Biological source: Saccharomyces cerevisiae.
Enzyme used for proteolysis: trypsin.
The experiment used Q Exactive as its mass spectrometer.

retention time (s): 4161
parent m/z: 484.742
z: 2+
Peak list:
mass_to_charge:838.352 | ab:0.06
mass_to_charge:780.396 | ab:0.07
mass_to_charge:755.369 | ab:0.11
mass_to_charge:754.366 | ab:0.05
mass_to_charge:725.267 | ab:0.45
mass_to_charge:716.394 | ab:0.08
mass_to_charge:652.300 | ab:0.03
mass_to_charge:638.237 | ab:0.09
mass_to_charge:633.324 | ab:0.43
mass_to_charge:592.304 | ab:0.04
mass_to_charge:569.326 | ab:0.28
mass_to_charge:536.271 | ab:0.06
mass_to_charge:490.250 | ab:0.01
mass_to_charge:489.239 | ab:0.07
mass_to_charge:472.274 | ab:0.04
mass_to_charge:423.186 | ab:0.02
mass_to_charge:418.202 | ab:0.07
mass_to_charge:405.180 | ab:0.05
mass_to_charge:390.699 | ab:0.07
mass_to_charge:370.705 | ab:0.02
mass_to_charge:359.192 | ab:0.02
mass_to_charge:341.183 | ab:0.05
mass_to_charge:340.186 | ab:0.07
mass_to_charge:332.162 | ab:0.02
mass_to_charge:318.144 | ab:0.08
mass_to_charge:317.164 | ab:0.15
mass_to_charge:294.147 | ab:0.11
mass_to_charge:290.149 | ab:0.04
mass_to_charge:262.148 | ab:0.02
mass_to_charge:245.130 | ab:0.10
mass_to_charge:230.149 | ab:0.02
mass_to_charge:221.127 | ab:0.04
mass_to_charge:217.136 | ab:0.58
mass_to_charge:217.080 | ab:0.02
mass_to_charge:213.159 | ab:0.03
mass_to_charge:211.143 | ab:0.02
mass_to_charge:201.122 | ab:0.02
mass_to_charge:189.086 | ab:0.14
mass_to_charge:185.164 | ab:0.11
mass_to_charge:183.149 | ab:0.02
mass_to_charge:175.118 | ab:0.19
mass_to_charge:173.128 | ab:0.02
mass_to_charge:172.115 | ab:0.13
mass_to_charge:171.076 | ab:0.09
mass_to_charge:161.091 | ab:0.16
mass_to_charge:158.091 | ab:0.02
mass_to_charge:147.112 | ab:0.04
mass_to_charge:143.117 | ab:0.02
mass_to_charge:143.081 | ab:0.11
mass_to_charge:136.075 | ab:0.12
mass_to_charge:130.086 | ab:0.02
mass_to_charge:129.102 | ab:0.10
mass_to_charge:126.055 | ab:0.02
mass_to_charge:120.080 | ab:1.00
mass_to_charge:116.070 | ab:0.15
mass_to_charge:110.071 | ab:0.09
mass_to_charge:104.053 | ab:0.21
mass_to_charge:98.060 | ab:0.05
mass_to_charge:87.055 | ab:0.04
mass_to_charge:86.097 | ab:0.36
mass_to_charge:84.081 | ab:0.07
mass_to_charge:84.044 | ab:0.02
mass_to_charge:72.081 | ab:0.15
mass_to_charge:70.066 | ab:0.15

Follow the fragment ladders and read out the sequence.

A neutral mass of 967.469 Da follows from the precursor at m/z 484.742 with charge 2+.

y-ion series, C-terminus onward, starting at 19.018 (water plus a proton):
y1 147.112: +128.094 = K
y2 294.147: +147.035 = M(+15.99)
y3 423.186: +129.039 = E
y4 536.271: +113.085 = L/I
y5 633.324: +97.053 = P
y6 780.396: +147.072 = F
From the final y ion to the full peptide (MH+): 188.08 = a gap, perhaps G + M, or S + T

What the steps support is <188.08>FPLEM(+15.99)K; they leave the rest open. L stands for leucine or isoleucine, which have the same mass.

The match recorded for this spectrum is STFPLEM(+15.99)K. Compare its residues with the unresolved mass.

ST accounts for the 188.08 gap (calc. 188.080).
The whole peptide comes to 967.468 Da, against 967.469 measured.

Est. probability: 0.99
Marked peaks:
120.080  F immonium
633.324  y5
86.097  L/I immonium
569.326  y5-CH4SO
104.053  M immonium
161.091  a2
70.066  P immonium
317.164  y5^2
189.086  b2
294.147  y2
129.102  y1-H2O
171.076  b2-H2O
318.144  b3-H2O
716.394  y6-CH4SO
84.081  K-NH3 immonium
340.186  internal PLE
780.396  y6
390.699  y6^2
536.271  y4
405.180  y3-H2O
472.274  y4-CH4SO
147.112  y1
183.149  internal PL-CO
423.186  y3
84.044  E-H2O immonium
211.143  internal PL
230.149  y2-CH4SO
130.086  y1-NH3
359.192  y3-CH4SO